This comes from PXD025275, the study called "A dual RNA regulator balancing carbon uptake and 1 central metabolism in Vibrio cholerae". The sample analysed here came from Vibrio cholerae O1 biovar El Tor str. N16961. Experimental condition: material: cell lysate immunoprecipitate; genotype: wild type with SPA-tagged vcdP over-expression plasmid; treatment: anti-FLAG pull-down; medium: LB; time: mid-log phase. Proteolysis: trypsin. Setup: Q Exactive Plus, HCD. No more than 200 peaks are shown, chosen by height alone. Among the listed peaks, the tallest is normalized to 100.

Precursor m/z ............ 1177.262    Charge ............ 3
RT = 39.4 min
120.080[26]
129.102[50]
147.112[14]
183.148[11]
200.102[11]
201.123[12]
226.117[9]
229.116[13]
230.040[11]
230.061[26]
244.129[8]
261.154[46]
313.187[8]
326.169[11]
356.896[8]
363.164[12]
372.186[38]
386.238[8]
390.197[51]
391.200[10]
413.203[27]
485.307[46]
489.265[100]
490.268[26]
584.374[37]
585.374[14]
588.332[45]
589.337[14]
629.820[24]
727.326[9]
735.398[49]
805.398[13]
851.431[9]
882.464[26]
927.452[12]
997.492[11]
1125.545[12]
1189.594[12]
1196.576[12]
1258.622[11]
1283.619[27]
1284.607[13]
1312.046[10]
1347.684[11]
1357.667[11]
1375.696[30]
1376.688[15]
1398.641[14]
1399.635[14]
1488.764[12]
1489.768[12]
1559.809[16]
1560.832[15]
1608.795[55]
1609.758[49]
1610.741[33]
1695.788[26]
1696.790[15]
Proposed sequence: KSAVVVSSESSQSVLAQFSPLDSAQDFFVVENK
P(correct): 0.99
Modifications: none
Calculated monoisotopic mass: 3528.7624 Da
Identified fragments: {"120.080": "imm(F)", "129.102": "y1-H2O", "147.112": "y1", "200.102": "int. AQ", "201.123": "int. LD-CO", "229.116": "int. LD", "244.129": "y2-NH3", "261.154": "y2", "313.187": "int. LAQ", "326.169": "int. PLD", "363.164": "int. QFS", "372.186": "y3-H2O", "386.238": "b4", "390.197": "y3", "391.200": "y3 M+1", "413.203": "int. SPLD", "485.307": "b5", "489.265": "y4", "490.268": "y4 M+1", "584.374": "b6", "585.374": "b6 M+1", "588.332": "y5", "589.337": "y5 M+1", "629.820": "b13-H2O 2+", "735.398": "y6", "882.464": "y7", "997.492": "y8", "1125.545": "y9", "1189.594": "b12", "1196.576": "y10", "1258.622": "b13-H2O", "1283.619": "y11", "1357.667": "b14-H2O", "1375.696": "b14", "1376.688": "b14 M+1", "1398.641": "y12", "1399.635": "y12 M+1", "1488.764": "b15", "1489.768": "b15 M+1", "1559.809": "b16", "1608.795": "y14", "1695.788": "y15", "1696.790": "y15 M+1"}